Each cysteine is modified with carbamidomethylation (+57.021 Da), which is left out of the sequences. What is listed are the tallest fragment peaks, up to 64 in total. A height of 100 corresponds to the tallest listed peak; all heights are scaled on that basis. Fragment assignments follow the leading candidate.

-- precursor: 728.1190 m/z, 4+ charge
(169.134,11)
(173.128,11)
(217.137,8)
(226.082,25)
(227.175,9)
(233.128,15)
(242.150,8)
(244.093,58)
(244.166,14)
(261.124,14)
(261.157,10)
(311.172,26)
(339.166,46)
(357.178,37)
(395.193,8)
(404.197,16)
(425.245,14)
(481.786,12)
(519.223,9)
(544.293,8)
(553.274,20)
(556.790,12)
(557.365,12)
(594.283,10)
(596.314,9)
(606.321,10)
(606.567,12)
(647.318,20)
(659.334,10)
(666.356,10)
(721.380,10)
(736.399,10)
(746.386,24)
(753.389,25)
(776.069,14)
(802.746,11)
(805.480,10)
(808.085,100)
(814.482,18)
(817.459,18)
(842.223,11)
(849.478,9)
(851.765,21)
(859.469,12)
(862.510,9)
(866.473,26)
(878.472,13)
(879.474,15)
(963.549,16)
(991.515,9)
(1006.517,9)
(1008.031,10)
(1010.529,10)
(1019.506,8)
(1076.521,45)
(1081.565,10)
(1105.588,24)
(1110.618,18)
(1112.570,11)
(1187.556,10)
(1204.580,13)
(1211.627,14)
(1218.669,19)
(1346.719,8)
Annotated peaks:
  244.17 y2
  404.20 y3
  519.22 y4
  647.32 y5
  746.39 y6
  859.47 y7
  1019.51 y8
  1076.52 y9
  1204.58 y10
  659.33 y11++
  1008.03 y17++
  1081.57 y18++
  721.38 y18+++
  1211.63 y20++
  808.09 y20+++
  851.77 y21+++
  244.09 b2
  357.18 b3
  1187.56 y10-NH3
  594.28 y10-NH3++
  226.08 b2-H2O
  339.17 b3-H2O
  233.13 int(PY-CO)
  242.15 int(LQ)
  261.12 int(PY)
Sequences that fit: {"ENLMPYFPRIMTVLQGCLVKDCPK": 0.99}
Elemental formula: C129H209N33O35S4; Precursor mass error: -0.1 ppm; Intensity explained: 52%; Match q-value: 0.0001; Observed mass: 2908.447 Da; Stretches of unproven order: E1-N2, P5-Y6, P8-V13, P23-K24

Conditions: This sample is of Drosophila melanogaster origin. Proteins were proteolysed with trypsin. The peptide ions were fragmented by HCD; the mass spectrometer was Orbitrap Eclipse.